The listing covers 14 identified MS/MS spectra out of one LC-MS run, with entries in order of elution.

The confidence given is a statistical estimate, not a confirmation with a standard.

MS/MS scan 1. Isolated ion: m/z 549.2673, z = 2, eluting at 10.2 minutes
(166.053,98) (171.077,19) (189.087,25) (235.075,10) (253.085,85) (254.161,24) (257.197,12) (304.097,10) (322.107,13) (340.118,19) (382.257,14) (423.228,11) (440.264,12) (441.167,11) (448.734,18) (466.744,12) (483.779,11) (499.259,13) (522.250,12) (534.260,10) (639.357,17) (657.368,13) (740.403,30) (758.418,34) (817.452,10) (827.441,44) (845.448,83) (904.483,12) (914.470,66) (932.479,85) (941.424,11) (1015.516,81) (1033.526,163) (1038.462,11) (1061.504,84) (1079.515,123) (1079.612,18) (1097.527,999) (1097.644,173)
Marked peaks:
* 166.053 = y1
* 189.087 = y2-CH4SO
* 235.075 = y2-H2O
* 253.085 = y2
* 254.161 = b2
* 322.107 = y3-H2O
* 340.118 = y3
* 382.257 = b3
* 423.228 = b8^2+
* 441.167 = y4
* 466.744 = b9^2+
* 639.357 = b6-H2O
* 657.368 = b6
* 740.403 = b7-H2O
* 758.418 = b7
* 817.452 = a8
* 827.441 = b8-H2O
* 845.448 = b8
* 904.483 = a9
* 914.470 = b9-H2O
* 932.479 = b9
* 941.424 = y9
* 1097.527 = precursor
Proposed peptide: RPKSTSTSSM[Oxidation] - 0.99

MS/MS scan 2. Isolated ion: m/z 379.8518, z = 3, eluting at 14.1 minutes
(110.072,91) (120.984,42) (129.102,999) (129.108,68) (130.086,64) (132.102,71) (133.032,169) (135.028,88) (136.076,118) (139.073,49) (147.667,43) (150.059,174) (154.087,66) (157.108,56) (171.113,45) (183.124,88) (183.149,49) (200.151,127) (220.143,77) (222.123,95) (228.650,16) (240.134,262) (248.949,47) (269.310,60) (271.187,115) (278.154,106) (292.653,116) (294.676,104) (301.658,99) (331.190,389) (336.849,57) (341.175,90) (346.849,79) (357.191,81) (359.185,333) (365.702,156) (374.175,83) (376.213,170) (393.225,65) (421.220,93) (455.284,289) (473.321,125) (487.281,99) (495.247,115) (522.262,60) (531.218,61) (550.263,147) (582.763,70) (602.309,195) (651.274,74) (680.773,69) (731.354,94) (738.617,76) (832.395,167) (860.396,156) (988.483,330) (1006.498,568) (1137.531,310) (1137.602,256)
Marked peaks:
* 150.059 = y1
* 200.151 = a2
* 278.154 = y2
* 292.653 = b5-H2O^2+
* 301.658 = b5^2+
* 331.190 = a3
* 341.175 = b3-H2O
* 359.185 = b3
* 374.175 = precursor-NH3^3+
* 487.281 = b4
* 602.309 = b5
* 651.274 = y5
* 731.354 = b6
* 832.395 = a7
* 860.396 = b7
* 988.483 = b8
Proposed peptide: RAMKDEEKM - 0.99

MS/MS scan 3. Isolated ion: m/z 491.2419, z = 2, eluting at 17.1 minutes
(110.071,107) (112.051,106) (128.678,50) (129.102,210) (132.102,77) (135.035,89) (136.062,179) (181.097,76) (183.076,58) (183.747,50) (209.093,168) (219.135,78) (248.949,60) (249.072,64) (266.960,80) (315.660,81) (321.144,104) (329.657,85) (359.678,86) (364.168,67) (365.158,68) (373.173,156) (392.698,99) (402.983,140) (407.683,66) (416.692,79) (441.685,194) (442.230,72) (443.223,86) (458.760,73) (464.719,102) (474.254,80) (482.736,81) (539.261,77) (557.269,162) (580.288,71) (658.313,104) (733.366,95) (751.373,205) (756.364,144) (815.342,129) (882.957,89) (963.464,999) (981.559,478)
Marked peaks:
* 110.071 = immonium H
* 132.102 = y1
* 209.093 = b2-NH3
* 219.135 = y2
* 329.657 = b6-H2O^2+
* 373.173 = b7-H2O^2+
* 416.692 = b8-H2O^2+
* 443.223 = y4
* 539.261 = b5
* 557.269 = y5
* 658.313 = b6-H2O
* 756.364 = y7
Proposed peptide: QPAQNHSSL - 0.99

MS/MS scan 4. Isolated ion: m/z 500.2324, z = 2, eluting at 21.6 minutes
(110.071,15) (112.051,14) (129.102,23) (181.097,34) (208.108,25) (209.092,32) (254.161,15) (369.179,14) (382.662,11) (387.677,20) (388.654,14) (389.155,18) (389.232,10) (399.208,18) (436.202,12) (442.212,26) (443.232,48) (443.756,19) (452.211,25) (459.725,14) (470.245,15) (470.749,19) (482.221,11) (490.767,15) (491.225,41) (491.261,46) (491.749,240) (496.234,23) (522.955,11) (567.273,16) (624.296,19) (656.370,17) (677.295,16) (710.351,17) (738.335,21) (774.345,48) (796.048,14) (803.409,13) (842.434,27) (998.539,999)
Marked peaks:
* 110.071 = immonium H
* 208.108 = b2-H2O
* 209.092 = b2-NH3
* 387.677 = y7^2+
* 436.202 = y8^2+
* 443.232 = y4
* 491.225 = precursor-H2O^2+
* 677.295 = y6
* 710.351 = y7-CH4SO
* 774.345 = y7
Proposed peptide: QPPSM[Oxidation]HSSL - 0.90

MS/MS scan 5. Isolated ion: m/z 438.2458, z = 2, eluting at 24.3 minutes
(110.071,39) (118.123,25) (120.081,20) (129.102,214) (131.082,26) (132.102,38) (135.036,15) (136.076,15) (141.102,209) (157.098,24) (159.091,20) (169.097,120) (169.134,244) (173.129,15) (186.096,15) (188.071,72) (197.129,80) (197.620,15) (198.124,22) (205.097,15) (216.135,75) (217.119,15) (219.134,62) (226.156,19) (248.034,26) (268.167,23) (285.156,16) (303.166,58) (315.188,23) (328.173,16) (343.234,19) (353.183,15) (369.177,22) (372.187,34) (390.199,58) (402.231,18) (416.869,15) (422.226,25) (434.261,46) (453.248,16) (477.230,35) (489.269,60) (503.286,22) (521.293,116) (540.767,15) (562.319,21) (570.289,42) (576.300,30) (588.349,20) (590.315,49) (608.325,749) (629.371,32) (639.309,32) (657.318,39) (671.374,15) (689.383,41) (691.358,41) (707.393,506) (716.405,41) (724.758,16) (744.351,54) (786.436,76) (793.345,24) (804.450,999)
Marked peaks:
* 132.102 = y1
* 141.102 = a2
* 169.097 = b2
* 169.134 = int. PV-CO
* 197.129 = int. PV
* 198.124 = int. SK-H2O
* 216.135 = int. SK
* 219.134 = y2
* 268.167 = b3
* 285.156 = int. SSK-H2O
* 303.166 = int. SSK
* 390.199 = int. SSKS
* 434.261 = y4
* 503.286 = y5-H2O
* 521.293 = y5
* 590.315 = y6-H2O
* 608.325 = y6
* 689.383 = y7-H2O
* 707.393 = y7
* 786.436 = y8-H2O
* 804.450 = y8
Proposed peptide: APVSSKSSL - 0.99

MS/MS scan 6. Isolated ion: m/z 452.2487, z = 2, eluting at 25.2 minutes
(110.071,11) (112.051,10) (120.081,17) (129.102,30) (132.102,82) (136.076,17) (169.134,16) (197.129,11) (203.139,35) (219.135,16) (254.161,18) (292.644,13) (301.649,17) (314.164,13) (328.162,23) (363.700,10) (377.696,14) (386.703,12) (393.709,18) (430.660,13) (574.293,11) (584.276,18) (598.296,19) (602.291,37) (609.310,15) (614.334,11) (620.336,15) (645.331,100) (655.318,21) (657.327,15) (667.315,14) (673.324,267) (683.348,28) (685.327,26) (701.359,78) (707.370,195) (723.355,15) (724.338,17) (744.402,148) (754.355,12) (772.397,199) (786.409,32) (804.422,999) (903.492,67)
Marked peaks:
* 132.102 = y1
* 169.134 = a2
* 197.129 = b2
* 203.139 = y2
* 377.696 = b8-H2O^2+
* 386.703 = b8^2+
* 393.709 = y8-H2O^2+
* 602.291 = int. PSRSSS
* 620.336 = y6
* 683.348 = b7-H2O
* 701.359 = b7
* 707.370 = y7
* 744.402 = a8
* 772.397 = b8
* 786.409 = y8-H2O
* 804.422 = y8
* 903.492 = precursor
Proposed peptide: VPSRSSSAL - 0.99

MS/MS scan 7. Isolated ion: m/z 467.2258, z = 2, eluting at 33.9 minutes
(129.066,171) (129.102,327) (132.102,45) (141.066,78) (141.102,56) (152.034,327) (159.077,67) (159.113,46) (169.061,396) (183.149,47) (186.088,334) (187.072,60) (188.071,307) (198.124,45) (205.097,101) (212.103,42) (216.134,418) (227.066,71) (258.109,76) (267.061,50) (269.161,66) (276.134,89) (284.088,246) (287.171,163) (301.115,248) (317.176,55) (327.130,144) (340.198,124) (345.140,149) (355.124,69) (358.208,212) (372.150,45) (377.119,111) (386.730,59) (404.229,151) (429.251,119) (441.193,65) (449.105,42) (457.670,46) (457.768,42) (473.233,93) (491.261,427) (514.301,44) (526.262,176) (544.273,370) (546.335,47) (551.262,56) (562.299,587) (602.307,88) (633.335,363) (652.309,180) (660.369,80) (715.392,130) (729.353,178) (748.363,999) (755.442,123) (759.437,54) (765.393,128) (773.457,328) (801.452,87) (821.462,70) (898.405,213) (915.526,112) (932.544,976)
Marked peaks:
* 169.061 = b2-NH3
* 186.088 = b2
* 205.097 = y1
* 258.109 = int. DAA
* 269.161 = int. ASK-H2O
* 276.134 = y2
* 284.088 = b3-NH3
* 287.171 = int. ASK
* 301.115 = b3
* 345.140 = int. DAAS
* 355.124 = b4-NH3
* 358.208 = int. AASK
* 372.150 = b4
* 404.229 = y3
* 491.261 = y4
* 562.299 = y5
* 633.335 = y6
* 729.353 = b8
* 748.363 = y7
Proposed peptide: GQDAASKAW - 0.99

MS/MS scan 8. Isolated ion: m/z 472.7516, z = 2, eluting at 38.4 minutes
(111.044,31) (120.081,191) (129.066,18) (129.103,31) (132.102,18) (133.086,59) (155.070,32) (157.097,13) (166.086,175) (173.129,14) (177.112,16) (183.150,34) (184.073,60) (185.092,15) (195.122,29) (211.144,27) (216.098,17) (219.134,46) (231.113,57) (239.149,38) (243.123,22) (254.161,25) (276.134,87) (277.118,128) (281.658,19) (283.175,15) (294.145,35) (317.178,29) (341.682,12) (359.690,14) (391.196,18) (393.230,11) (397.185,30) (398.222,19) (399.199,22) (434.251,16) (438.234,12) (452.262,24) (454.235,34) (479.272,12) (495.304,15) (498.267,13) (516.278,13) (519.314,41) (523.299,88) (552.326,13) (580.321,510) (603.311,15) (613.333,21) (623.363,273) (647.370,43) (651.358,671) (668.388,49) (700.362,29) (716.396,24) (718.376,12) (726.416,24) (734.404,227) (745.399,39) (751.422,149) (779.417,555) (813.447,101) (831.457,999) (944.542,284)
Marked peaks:
* 120.081 = immonium F
* 129.066 = int. AG
* 166.086 = y1
* 254.161 = b2
* 276.134 = y2-H2O
* 277.118 = y2-NH3
* 281.658 = b6-H2O^2+
* 294.145 = y2
* 317.178 = b7-H2O^2+
* 434.251 = b4-H2O
* 452.262 = b4
* 495.304 = a5
* 523.299 = b5
* 552.326 = a6
* 580.321 = b6
* 623.363 = a7
* 651.358 = b7
* 751.422 = a8
* 779.417 = b8
Proposed peptide: RPPTAGAQF - 0.99

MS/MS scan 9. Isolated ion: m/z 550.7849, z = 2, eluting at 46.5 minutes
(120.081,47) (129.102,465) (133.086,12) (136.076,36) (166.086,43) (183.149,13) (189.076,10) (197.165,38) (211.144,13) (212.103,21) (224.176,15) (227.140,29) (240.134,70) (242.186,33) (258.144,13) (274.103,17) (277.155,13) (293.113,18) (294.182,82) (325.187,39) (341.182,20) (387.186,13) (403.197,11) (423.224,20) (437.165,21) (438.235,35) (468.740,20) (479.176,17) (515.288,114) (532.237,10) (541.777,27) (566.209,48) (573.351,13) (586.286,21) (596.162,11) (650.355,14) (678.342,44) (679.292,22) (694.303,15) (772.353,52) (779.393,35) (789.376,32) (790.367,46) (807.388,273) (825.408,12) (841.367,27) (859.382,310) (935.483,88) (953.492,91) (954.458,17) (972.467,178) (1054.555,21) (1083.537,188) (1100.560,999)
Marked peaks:
* 120.081 = immonium F
* 136.076 = immonium Y
* 166.086 = y1
* 224.176 = b2-H2O
* 242.186 = b2
* 258.144 = b5^2+
* 274.103 = int. SGE
* 277.155 = y2-NH3
* 294.182 = y2
* 387.186 = int. LSGE
* 423.224 = y3
* 437.165 = int. SGEY
* 479.176 = int. GEYE
* 515.288 = b5
* 541.777 = precursor-H2O^2+
* 586.286 = y4
* 650.355 = a6
* 678.342 = b6
* 772.353 = y6
* 779.393 = a7
* 789.376 = b7-H2O
* 790.367 = b7-NH3
* 807.388 = b7
* 841.367 = y7-H2O
* 859.382 = y7
* 935.483 = b8
* 954.458 = y8-H2O
* 972.467 = y8
* 1100.560 = precursor
Proposed peptide: KLSGEYEKF - 0.99

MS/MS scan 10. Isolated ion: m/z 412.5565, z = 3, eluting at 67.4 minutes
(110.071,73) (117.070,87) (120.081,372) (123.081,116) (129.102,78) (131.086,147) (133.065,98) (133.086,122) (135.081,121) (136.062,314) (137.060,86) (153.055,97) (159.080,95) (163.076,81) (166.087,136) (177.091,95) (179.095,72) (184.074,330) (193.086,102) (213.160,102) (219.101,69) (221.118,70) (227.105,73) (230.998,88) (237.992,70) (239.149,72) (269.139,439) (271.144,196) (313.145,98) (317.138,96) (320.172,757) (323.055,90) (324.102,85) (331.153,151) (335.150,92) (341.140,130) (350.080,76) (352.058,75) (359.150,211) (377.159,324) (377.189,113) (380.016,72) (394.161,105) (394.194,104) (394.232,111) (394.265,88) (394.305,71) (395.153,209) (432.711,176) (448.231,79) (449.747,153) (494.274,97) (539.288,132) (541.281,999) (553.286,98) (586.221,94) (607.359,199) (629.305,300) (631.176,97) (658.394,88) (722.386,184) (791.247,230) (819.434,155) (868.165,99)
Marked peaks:
* 120.081 = immonium F
* 166.087 = y1
* 320.172 = b2
* 449.747 = b7^2+
* 494.274 = y4
* 607.359 = y5
* 629.305 = b5
* 722.386 = y6
* 819.434 = y7
Proposed peptide: RYPPDIRATF - 0.99

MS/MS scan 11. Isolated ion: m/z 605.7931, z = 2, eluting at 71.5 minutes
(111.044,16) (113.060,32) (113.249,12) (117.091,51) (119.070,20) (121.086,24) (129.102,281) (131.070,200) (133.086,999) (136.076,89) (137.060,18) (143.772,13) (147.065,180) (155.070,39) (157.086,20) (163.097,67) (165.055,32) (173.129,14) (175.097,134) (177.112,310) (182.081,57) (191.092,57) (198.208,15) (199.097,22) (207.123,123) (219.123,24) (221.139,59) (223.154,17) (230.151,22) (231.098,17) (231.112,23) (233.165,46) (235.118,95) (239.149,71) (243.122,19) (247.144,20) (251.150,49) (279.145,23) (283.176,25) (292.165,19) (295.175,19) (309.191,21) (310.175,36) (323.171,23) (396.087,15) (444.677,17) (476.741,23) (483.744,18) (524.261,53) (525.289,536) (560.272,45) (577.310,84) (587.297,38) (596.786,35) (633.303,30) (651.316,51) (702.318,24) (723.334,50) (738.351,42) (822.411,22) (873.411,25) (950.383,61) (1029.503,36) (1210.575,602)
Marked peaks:
* 136.076 = immonium Y
* 182.081 = y1
* 231.112 = a2
* 292.165 = y2-H2O
* 310.175 = y2
* 476.741 = y7^2+
* 560.272 = y4
* 596.786 = precursor-H2O^2+
* 633.303 = b5-H2O
* 651.316 = b5
* 723.334 = y5
* 738.351 = b6
* 1029.503 = b8
* 1210.575 = precursor
Proposed peptide: [Gln->pyro-Glu]-QFTKYSYKY - 0.90

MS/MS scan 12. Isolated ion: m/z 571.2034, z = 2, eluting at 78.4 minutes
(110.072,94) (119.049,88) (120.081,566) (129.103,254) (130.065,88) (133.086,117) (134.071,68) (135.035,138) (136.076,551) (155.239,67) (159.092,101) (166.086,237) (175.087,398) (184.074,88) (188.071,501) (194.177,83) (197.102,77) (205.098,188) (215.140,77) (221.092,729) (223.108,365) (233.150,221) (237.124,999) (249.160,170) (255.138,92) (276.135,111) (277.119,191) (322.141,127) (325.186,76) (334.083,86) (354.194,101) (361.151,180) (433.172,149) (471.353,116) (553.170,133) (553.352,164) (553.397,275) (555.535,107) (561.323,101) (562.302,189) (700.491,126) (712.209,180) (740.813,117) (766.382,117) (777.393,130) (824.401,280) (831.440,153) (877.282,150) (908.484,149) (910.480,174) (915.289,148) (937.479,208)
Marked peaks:
* 120.081 = immonium F
* 136.076 = immonium Y
* 166.086 = y1
* 205.098 = y2-H2O
* 221.092 = b2
* 223.108 = y2
* 322.141 = b3
Proposed peptide: GYTCDCFEGF - 0.90

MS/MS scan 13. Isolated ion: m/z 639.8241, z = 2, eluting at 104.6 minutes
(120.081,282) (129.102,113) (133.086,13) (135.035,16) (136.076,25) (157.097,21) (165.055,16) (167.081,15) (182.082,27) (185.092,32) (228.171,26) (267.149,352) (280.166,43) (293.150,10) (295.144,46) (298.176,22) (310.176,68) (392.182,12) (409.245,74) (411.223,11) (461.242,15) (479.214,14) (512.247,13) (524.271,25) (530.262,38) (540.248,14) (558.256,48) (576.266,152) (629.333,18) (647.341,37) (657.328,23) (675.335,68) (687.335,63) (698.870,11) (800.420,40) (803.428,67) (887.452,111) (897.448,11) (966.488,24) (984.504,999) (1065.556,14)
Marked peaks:
* 120.081 = immonium F
* 136.076 = immonium Y
* 157.097 = int. PS-CO
* 167.081 = int. PS-H2O
* 182.082 = y1
* 185.092 = int. PS
* 228.171 = int. VK
* 267.149 = a2
* 280.166 = int. PSI-H2O
* 293.150 = y2-NH3
* 295.144 = b2
* 298.176 = int. PSI
* 310.176 = y2
* 392.182 = int. IYD
* 409.245 = y3
* 461.242 = int. PSIY
* 479.214 = int. SIYD
* 524.271 = y4
* 576.266 = int. PSIYD
* 675.335 = int. PSIYDV
* 687.335 = y5
* 800.420 = y6
* 887.452 = y7
* 966.488 = y8-H2O
* 984.504 = y8
Proposed peptide: FFPSIYDVKY - 0.99

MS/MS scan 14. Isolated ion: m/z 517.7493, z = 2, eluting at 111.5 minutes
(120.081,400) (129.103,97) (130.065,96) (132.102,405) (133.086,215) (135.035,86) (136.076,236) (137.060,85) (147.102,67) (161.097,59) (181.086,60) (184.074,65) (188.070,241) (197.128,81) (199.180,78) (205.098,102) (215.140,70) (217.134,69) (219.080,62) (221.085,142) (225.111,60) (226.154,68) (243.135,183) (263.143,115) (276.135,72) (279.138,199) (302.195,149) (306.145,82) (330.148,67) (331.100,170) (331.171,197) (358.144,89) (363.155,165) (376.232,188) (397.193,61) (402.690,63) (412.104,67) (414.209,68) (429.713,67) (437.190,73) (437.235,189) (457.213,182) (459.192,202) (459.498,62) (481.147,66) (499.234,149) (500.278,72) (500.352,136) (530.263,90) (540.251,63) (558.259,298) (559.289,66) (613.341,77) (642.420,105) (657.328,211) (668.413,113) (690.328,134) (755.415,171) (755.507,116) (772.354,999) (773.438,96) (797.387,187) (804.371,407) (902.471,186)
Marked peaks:
* 132.102 = y1
* 263.143 = y2
* 330.148 = b3
* 358.144 = int. PME
* 457.213 = int. PMEV
* 459.192 = b4
* 530.263 = a5
* 540.251 = b5-H2O
* 558.259 = b5
* 657.328 = b6
* 772.354 = b7
Proposed peptide: TPMEVVDML - 0.99

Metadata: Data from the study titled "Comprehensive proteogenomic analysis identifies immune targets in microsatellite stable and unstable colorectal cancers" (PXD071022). Sample source (organism): Homo sapiens. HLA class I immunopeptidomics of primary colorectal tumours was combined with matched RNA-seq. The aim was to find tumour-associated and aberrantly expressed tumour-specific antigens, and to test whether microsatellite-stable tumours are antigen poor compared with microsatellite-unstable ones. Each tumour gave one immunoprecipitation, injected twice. Sample conditions: material: primary tumor tissue (colon); clinical group: mucinous adenocarcinoma; extract: HLA class I peptides (W6/32 immunoprecipitation). Was there a digestion step? No, the peptides were measured without protease treatment. MS used: Orbitrap Ascend.